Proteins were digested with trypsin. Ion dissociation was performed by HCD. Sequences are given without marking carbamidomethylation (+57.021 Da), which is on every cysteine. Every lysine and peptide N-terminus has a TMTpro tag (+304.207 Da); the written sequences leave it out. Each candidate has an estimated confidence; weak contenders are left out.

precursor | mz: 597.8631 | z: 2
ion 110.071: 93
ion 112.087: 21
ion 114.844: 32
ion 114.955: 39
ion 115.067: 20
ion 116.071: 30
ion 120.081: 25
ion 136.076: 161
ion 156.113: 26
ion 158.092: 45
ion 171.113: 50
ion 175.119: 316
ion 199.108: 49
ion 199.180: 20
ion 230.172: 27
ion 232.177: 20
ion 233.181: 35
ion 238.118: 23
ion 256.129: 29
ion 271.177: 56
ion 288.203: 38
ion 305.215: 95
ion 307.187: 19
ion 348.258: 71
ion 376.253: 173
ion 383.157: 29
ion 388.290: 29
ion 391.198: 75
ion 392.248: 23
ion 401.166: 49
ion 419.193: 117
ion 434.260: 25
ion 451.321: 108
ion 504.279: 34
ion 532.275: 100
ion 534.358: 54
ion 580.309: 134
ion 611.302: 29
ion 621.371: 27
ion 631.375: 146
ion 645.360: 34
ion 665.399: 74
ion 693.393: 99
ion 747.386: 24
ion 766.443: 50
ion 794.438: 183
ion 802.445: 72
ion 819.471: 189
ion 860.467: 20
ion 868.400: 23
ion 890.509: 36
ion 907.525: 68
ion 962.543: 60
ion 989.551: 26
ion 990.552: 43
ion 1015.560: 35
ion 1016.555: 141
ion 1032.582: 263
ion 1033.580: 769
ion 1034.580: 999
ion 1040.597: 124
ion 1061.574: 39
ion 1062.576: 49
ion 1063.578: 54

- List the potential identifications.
  APTGYIIR (99%)

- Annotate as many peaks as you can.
  112.09 immonium R-NH3, 136.08 immonium Y, 158.09 y1-NH3, 175.12 y1, 238.12 PTG-H2O internal, 256.13 PTG internal, 271.18 y2-NH3, 288.20 y2, 305.22 whole tag, 348.26 a1, 376.25 b1, 419.19 PTGY internal, 532.28 PTGYI internal, 621.37 y5, 631.38 b4, 645.36 PTGYII internal, 766.44 a5, 794.44 b5, 802.45 y7-NH3, 819.47 y7, 907.53 b6

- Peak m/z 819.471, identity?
  Ion y7 is the peak at m/z 819.471: the last 7 residues (PTGYIIR), charge 1+.